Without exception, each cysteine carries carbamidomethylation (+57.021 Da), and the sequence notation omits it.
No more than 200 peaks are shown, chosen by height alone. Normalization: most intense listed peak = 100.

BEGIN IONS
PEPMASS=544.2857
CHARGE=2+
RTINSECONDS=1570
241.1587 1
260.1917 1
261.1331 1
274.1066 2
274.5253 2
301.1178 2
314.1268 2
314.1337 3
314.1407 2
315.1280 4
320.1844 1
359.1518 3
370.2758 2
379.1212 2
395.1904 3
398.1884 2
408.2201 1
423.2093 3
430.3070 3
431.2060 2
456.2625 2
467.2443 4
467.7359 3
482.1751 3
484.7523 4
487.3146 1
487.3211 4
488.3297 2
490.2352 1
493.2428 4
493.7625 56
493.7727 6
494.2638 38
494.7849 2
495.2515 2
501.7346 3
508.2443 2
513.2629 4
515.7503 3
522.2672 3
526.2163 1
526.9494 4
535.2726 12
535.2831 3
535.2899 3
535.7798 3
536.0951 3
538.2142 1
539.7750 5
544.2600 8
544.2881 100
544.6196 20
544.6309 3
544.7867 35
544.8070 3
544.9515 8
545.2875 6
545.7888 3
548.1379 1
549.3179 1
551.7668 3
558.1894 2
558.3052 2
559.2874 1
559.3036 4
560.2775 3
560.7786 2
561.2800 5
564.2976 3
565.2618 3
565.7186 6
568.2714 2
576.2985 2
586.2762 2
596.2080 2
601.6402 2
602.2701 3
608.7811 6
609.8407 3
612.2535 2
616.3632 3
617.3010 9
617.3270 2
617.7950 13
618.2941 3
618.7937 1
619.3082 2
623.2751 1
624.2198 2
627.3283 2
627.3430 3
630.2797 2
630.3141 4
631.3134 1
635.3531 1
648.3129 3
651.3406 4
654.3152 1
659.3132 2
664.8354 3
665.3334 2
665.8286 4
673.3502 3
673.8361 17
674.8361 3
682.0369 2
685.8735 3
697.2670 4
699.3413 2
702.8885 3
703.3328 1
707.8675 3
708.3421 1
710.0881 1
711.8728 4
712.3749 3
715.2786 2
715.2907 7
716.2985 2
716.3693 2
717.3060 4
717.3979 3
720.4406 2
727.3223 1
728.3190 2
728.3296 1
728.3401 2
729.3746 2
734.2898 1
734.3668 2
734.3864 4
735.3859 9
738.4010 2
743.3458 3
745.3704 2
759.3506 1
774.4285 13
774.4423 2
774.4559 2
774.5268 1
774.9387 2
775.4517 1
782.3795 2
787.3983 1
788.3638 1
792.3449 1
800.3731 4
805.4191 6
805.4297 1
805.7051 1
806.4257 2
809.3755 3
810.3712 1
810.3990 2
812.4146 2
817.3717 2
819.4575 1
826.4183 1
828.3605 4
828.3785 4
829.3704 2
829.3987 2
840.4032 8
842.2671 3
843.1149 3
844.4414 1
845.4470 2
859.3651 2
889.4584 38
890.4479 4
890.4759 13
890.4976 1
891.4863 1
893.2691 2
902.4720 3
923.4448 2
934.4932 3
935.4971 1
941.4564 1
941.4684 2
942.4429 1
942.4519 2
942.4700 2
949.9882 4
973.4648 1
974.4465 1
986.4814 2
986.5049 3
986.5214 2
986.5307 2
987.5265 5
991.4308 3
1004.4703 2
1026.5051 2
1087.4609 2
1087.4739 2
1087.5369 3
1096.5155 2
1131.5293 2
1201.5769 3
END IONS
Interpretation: TPN[Deamidated]GTEGGIIK
Reliability: 0.99
Explained intensity: 24%
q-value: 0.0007
Species: Candidatus Lokiarchaeum
Order taken from the database: none
Annotation:
| m/z | ion |
|---|---|
| 260.1917 | y2 |
| 430.3070 | y4 |
| 487.3211 | y5 |
| 616.3632 | y6 |
| 717.3979 | y7 |
| 774.4285 | y8 |
| 889.4584 | y9 |
| 986.5049 | y10 |
| 493.7625 | y10++ |
| 314.1337 | b3 |
| 715.2907 | b8 |
| 828.3785 | b9 |
| 941.4684 | b10 |
| 484.7523 | y10-H2O++ |
| 697.2670 | b8-H2O |
| 923.4448 | b10-H2O |
| 800.3731 | a9 |
| 535.2831 | precursor-H2O++ |
| 494.2638 | y10++ M+1 |
| 535.7798 | precursor-H2O++ M+1 |
| 716.2985 | b8 M+1 |
| 942.4700 | b10 M+1 |

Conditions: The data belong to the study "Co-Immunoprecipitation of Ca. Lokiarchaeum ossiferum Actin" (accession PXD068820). The sample derives from Candidatus Lokiarchaeum ossiferum. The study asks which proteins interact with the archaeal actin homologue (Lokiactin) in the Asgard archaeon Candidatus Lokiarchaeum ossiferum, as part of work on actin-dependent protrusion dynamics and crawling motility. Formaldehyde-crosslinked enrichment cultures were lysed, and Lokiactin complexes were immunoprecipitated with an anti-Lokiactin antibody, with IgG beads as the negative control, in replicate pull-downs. The protease here was trypsin. The mass spectrometer was timsTOF HT.